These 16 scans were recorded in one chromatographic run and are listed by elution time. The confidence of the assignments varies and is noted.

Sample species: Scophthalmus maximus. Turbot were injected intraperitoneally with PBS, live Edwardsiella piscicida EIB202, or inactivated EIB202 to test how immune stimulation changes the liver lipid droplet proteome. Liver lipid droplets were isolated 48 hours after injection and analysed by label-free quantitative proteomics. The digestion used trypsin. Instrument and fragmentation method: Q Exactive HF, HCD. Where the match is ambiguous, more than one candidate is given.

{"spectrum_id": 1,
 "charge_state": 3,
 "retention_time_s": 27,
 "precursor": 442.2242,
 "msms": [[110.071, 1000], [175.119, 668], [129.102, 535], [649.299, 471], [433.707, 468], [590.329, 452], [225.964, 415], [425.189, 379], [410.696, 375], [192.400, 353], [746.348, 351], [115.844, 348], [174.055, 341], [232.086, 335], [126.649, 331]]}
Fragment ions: -
Sequence: unknown

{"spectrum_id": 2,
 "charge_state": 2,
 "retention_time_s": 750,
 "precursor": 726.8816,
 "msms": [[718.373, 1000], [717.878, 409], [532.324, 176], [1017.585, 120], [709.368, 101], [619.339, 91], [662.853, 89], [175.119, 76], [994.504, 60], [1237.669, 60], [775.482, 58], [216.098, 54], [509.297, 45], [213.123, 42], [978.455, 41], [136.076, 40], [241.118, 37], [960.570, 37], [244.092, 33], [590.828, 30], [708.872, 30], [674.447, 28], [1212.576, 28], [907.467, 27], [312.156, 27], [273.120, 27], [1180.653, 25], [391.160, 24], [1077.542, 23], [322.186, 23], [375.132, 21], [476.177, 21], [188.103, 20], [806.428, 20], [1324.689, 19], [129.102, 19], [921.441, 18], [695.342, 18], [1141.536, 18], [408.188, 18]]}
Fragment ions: 175.119 -> y_1 +R; 322.186 -> y_2 +F; 709.368 -> y_5 +KMQ; 1237.669 -> y_9; 619.339 -> y_9++; 1324.689 -> y_10 +S; 662.853 -> y_10++; 216.098 -> b_2 +QS; 312.156 -> b_3-NH3; 188.103 -> a_2; 717.878 -> p-H2O++; 718.373 -> p-NH3++
Sequence: QSLC[Carbamidomethyl]RVKMQFR
Probability correct: 60%

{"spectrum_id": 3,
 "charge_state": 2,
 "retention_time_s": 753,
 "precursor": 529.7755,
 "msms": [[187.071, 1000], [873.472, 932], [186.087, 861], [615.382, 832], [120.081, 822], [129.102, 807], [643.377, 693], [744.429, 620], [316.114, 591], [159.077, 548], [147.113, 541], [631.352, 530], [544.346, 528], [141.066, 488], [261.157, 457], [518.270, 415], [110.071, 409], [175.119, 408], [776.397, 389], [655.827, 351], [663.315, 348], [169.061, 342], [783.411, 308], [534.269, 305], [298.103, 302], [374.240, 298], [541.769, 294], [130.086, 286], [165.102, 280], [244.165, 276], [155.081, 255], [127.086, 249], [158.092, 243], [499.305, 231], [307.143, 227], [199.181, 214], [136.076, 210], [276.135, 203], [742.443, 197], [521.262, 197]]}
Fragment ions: 147.113 -> y_1 +K; 261.157 -> y_2 +N; 374.240 -> y_3 +L; 544.346 -> y_5 +GL; 615.382 -> y_6 +A; 744.429 -> y_7 +E; 873.472 -> y_8 +E; 186.087 -> b_2 +AN; 129.102 -> y_1-H2O; 130.086 -> y_1-NH3; 169.061 -> b_2-NH3; 298.103 -> b_3-NH3; 158.092 -> a_2; 521.262 -> p-NH3++
Sequence: ANEEAGLLNK
Probability correct: 98%
Chemical formula: C44H75N13O17
Calculated monoisotopic mass: 1057.5404 Da
Share of listed intensity explained: 41%

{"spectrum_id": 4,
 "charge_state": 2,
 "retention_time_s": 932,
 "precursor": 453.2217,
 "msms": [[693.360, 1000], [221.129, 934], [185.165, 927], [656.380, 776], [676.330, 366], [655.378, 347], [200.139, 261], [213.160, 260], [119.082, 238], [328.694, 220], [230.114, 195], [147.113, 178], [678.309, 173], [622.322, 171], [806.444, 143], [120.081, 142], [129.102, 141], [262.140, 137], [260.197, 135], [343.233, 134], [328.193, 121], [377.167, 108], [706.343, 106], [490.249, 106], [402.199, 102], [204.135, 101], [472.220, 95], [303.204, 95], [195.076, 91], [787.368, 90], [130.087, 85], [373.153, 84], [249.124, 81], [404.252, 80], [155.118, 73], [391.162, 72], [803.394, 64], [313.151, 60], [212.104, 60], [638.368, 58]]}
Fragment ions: 147.113 -> y_1 +K; 262.140 -> y_2 +D; 377.167 -> y_3 +D; 490.249 -> y_4 +L; 676.330 -> y_5 +W; 230.114 -> b_2 +TQ; 129.102 -> y_1-H2O; 130.087 -> y_1-NH3; 787.368 -> y_6-NH3; 212.104 -> b_2-H2O
Sequence: TQWLDDK
Probability correct: 95%
Chemical formula: C40H60N10O14
Calculated monoisotopic mass: 904.4290 Da
Share of listed intensity explained: 17%
Protein's organism: Scophthalmus maximus

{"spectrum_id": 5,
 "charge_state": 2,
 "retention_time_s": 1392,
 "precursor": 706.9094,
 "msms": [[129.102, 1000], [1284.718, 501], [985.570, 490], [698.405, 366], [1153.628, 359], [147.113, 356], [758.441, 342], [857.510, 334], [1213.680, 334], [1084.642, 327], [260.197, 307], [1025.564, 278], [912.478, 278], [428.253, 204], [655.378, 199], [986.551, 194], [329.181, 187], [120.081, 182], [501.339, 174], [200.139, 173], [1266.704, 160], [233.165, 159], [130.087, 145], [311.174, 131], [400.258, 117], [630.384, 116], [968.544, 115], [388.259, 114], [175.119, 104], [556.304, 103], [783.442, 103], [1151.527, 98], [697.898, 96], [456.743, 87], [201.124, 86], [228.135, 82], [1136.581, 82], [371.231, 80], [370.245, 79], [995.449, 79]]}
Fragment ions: 147.113 -> y_1 +K; 260.197 -> y_2 +L; 388.259 -> y_3 +Q; 501.339 -> y_4 +L; 630.384 -> y_5 +E; 758.441 -> y_6 +Q; 857.510 -> y_7 +V; 985.570 -> y_8 +Q; 1084.642 -> y_9 +V; 1213.680 -> y_10 +E; 1284.718 -> y_11 +A; 200.139 -> b_2 +KA; 329.181 -> b_3 +E; 428.253 -> b_4 +V; 556.304 -> b_5 +Q; 655.378 -> b_6 +V; 783.442 -> b_7 +Q; 912.478 -> b_8 +E; 456.743 -> b_8++; 1025.564 -> b_9 +L; 1153.628 -> b_10 +Q; 1266.704 -> b_11 +L; 129.102 -> y_1-H2O; 130.087 -> y_1-NH3; 370.245 -> y_3-H2O; 371.231 -> y_3-NH3; 968.544 -> y_8-NH3; 311.174 -> b_3-H2O; 400.258 -> a_4; 697.898 -> p-H2O++; 228.135 -> int VQ
Sequence: KAEVQVQELQLK
Probability correct: 99%
Chemical formula: C62H109N17O20
Calculated monoisotopic mass: 1411.8035 Da
Share of listed intensity explained: 85%

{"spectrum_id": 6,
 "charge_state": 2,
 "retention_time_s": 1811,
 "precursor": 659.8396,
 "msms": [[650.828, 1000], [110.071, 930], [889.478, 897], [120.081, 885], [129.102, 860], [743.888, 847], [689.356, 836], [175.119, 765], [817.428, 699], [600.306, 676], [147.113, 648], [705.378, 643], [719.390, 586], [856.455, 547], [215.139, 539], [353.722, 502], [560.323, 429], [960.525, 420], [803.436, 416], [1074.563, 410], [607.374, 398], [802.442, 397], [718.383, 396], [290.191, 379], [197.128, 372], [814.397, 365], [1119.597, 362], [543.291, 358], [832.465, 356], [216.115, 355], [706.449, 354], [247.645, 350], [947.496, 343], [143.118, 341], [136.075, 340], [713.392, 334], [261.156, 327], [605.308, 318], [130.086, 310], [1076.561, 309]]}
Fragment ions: 147.113 -> y_1 +K; 705.378 -> y_6; 947.496 -> y_8 +EL; 1076.561 -> y_9 +E; 129.102 -> y_1-H2O; 130.086 -> y_1-NH3; 215.139 -> a_2; 650.828 -> p-H2O++
Sequence: ELEELSLETQK
Probability correct: 80%

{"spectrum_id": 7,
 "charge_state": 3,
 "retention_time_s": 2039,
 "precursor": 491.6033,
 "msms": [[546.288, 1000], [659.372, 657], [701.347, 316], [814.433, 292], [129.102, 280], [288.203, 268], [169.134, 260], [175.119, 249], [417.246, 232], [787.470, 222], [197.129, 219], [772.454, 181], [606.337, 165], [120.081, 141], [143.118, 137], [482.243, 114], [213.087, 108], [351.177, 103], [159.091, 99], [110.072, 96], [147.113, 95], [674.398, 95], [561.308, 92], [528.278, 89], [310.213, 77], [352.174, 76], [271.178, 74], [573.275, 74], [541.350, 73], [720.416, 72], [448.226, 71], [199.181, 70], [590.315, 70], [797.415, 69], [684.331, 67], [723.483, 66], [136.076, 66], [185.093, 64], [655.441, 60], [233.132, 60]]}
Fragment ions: 175.119 -> y_1 +R; 288.203 -> y_2 +L; 417.246 -> y_3 +E; 546.288 -> y_4 +E; 659.372 -> y_5 +I; 772.454 -> y_6 +L; 701.347 -> b_6; 351.177 -> b_6++; 814.433 -> b_7 +L; 271.178 -> y_2-NH3; 528.278 -> y_4-H2O
Sequence: LKDSEQLIEELR
Probability correct: 98%
Chemical formula: C63H109N17O23
Calculated monoisotopic mass: 1471.7882 Da
Share of listed intensity explained: 52%

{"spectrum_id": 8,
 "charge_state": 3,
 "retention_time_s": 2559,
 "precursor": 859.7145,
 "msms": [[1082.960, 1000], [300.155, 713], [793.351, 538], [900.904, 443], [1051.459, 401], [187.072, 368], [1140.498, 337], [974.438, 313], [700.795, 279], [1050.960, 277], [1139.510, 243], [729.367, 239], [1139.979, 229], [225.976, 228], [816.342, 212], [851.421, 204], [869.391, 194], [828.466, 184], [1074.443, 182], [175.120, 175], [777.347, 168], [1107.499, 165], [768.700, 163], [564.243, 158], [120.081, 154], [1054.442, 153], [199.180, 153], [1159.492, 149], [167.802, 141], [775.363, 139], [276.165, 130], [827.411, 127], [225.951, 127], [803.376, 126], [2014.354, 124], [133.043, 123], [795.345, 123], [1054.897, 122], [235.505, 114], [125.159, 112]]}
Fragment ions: 175.120 -> y_1 +R; 276.165 -> y_2 +T; 793.351 -> y_7; 700.795 -> y_13++; 900.904 -> y_17++; 974.438 -> y_18++ +F; 1054.442 -> y_19++ +C[Carbamidomethyl]; 1082.960 -> y_20++ +G; 1139.510 -> y_21++ +L; 187.072 -> b_2 +GE; 300.155 -> b_3 +I; 777.347 -> b_7; 1050.960 -> y_20-CH4SO++; 1074.443 -> y_20-NH3++; 1107.499 -> y_21-CH4SO++; 120.081 -> imm(F); 133.043 -> imm(C(cam)); 1051.459 -> y_20-CH4SO++ isotope
Sequence: GEILGC[Carbamidomethyl]FGLTEPNHGSDPSGM[Oxidation]ETR
Probability correct: 90%
Chemical formula: C106H165N31O40S2
Calculated monoisotopic mass: 2576.1272 Da
Share of listed intensity explained: 61%

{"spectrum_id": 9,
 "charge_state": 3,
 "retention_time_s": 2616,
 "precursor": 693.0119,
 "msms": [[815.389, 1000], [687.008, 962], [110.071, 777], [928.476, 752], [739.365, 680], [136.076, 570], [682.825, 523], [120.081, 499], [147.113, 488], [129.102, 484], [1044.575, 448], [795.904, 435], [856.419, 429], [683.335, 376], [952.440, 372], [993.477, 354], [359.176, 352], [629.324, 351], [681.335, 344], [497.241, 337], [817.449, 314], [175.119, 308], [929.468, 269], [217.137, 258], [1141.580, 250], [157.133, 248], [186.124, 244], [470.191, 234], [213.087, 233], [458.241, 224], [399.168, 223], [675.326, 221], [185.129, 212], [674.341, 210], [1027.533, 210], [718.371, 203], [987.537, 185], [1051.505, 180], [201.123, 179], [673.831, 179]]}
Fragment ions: 147.113 -> y_1 +K; 856.419 -> y_8; 993.477 -> y_9 +H; 497.241 -> y_9++; 682.825 -> y_12++ +EEI; 739.365 -> y_13++ +I; 795.904 -> y_14++ +L; 129.102 -> y_1-H2O; 673.831 -> y_12-H2O++; 213.087 -> b_2-NH3; 470.191 -> b_4-NH3; 687.008 -> p-H2O+++; 110.071 -> imm(H)
Sequence: QTEQLIEEIHGLTDDAHK
Probability correct: 90%
Chemical formula: C88H141N25O33
Calculated monoisotopic mass: 2076.0124 Da
Share of listed intensity explained: 40%
Protein's organism: Scophthalmus maximus

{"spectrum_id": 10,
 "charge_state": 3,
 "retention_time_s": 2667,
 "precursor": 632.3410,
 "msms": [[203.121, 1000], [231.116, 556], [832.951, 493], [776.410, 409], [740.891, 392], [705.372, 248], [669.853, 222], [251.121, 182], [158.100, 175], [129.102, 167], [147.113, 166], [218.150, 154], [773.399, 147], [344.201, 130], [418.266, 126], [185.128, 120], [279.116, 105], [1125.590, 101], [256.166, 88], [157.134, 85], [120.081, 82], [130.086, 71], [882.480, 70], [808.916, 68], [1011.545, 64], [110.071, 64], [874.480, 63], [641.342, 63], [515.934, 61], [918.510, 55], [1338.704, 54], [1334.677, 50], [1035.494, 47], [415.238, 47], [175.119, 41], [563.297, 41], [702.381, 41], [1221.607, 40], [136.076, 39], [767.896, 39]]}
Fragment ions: 147.113 -> y_1 +K; 218.150 -> y_2 +A; 418.266 -> y_4 +SL; 874.480 -> y_8; 1011.545 -> y_9 +H; 1125.590 -> y_10 +N; 563.297 -> y_10++; 641.342 -> y_12++ +GV; 1338.704 -> y_13 +G; 669.853 -> y_13++; 705.372 -> y_14++ +A; 740.891 -> y_15++ +A; 776.410 -> y_16++ +A; 832.951 -> y_17++ +L; 882.480 -> y_18++ +V; 231.116 -> b_2 +MV; 344.201 -> b_3 +L; 415.238 -> b_4 +A; 129.102 -> y_1-H2O; 130.086 -> y_1-NH3; 767.896 -> y_16-NH3++; 203.121 -> a_2; 157.134 -> int LA-CO; 185.128 -> int LA; 256.166 -> int LAA; 110.071 -> imm(H)
Sequence: MVLAAAGGVNHDELVSLAK
Probability correct: 99%
Chemical formula: C82H139N23O26S
Calculated monoisotopic mass: 1893.9982 Da
Share of listed intensity explained: 82%

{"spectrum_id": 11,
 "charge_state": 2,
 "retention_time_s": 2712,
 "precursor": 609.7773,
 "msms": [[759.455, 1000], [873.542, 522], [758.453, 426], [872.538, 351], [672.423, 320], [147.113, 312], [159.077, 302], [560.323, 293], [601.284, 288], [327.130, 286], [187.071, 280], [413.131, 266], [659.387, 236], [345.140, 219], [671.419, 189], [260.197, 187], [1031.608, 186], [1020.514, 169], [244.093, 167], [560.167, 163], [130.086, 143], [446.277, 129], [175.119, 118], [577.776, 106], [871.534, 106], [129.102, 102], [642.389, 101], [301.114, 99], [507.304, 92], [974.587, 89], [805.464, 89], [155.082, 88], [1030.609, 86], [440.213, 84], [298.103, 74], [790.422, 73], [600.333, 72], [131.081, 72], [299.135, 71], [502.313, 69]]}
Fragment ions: 147.113 -> y_1 +K; 260.197 -> y_2 +L; 446.277 -> y_3 +W; 560.323 -> y_4 +N; 659.387 -> y_5 +V; 298.103 -> b_3 +[Gln->pyro-Glu]-QAD; 413.131 -> b_4 +D; 560.167 -> b_5 +M[Oxidation]; 129.102 -> y_1-H2O; 130.086 -> y_1-NH3; 155.082 -> a_2; 577.776 -> p-CH4SO++
Sequence: [Gln->pyro-Glu]-QADDM[Oxidation]VNWLK
Probability correct: 99%
Chemical formula: C53H79N13O18S
Calculated monoisotopic mass: 1217.5387 Da
Share of listed intensity explained: 26%
Likely co-fragmented peptide: DAGTISGLNVLR, 2+, precursor 608.34. Ions: 175.119 -> y_1; 187.071 -> b_2; 244.093 -> b_3; 345.140 -> b_4; 671.419 -> y_6; 758.453 -> y_7; 871.534 -> y_8

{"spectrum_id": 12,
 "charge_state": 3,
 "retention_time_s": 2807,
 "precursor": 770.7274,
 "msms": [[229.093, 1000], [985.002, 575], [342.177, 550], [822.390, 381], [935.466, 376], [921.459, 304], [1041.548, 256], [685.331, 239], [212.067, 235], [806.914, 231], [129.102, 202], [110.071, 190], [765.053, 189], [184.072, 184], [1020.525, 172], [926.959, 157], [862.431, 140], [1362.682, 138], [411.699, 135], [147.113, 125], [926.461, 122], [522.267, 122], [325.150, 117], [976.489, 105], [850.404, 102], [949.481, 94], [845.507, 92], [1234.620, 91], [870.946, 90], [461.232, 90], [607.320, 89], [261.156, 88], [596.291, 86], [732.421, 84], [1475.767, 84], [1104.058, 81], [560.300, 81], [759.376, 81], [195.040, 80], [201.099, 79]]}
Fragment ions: 147.113 -> y_1 +K; 261.156 -> y_2 +N; 522.267 -> y_4 +NF; 685.331 -> y_5 +Y; 822.390 -> y_6 +H; 411.699 -> y_6++; 921.459 -> y_7 +V; 461.232 -> y_7++; 1020.525 -> y_8 +V; 560.300 -> y_9++ +V; 1234.620 -> y_10 +D; 1362.682 -> y_11 +Q; 1475.767 -> y_12 +I; 806.914 -> y_13++ +H; 870.946 -> y_14++ +Q; 935.466 -> y_15++ +E; 985.002 -> y_16++ +V; 1041.548 -> y_17++ +L; 229.093 -> b_2 +NN; 342.177 -> b_3 +L; 596.291 -> b_10++; 129.102 -> y_1-H2O; 862.431 -> y_14-NH3++; 926.461 -> y_15-H2O++; 926.959 -> y_15-NH3++; 976.489 -> y_16-NH3++; 212.067 -> b_2-NH3; 325.150 -> b_3-NH3; 201.099 -> a_2; 765.053 -> p-NH3+++; 110.071 -> imm(H)
Sequence: NNLVEQHIQDVVVHYNFNK
Probability correct: 99%
Chemical formula: C103H156N30O31
Calculated monoisotopic mass: 2309.1553 Da
Share of listed intensity explained: 88%

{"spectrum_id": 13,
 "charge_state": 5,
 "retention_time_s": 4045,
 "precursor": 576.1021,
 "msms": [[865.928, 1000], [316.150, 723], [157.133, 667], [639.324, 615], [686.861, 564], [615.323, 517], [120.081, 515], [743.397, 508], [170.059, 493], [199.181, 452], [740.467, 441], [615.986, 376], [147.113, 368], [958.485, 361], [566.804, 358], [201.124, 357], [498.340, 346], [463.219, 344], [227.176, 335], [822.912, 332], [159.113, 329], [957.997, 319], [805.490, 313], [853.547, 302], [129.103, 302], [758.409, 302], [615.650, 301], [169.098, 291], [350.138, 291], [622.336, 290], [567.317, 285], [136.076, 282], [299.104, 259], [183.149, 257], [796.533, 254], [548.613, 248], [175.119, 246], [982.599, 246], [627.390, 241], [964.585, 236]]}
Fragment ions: 147.113 -> y_1 +K; 805.490 -> y_7; 548.613 -> y_15+++; 865.928 -> y_16++ +S; 615.323 -> y_17+++ +L; 957.997 -> y_18++ +A; 201.124 -> b_2 +IS; 463.219 -> b_4 +FD; 129.103 -> y_1-H2O; 758.409 -> b_7-H2O; 350.138 -> int SFD; 120.081 -> imm(F)
Sequence: ISFDLLSSVALSGTNHEGDQPPHLTLK
Probability correct: 90%
Chemical formula: C127H202N34O42
Calculated monoisotopic mass: 2875.4716 Da
Share of listed intensity explained: 32%

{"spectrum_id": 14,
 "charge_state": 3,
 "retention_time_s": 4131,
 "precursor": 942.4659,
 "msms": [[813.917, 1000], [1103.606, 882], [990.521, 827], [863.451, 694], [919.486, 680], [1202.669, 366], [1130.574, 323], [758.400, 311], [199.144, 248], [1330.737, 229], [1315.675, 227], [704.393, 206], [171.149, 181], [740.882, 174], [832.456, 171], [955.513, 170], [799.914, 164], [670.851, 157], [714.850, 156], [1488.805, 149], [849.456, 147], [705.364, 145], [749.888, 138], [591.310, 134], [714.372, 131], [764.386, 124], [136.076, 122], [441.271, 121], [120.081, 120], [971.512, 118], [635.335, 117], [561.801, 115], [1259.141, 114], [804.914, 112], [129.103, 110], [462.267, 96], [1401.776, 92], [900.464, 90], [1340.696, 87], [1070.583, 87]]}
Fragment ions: 900.464 -> y_8; 971.512 -> y_9 +A; 1070.583 -> y_10 +V; 129.103 -> y_1-H2O; 120.081 -> imm(F); 136.076 -> imm(Y)
Sequence: YHTINEIYSFQDMLVAENPNLVSK
Probability correct: 60%

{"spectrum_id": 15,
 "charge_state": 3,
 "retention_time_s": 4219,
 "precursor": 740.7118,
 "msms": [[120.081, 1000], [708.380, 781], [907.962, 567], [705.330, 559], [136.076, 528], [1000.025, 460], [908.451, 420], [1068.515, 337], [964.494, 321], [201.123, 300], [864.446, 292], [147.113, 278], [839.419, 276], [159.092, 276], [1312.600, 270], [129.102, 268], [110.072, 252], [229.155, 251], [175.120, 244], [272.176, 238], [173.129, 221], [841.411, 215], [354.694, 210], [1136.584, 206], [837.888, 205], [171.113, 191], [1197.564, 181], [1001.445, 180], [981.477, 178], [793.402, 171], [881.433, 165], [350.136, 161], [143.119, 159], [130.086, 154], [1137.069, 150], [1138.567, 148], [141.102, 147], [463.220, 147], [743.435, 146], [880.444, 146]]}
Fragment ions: -
Sequence: unidentified

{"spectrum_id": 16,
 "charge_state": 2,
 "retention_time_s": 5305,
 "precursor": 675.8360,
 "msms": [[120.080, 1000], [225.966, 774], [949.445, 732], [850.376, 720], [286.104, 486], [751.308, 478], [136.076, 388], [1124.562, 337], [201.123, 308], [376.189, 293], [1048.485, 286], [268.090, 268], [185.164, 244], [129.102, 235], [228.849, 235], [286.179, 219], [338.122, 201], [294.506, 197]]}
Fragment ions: -
Sequence: none found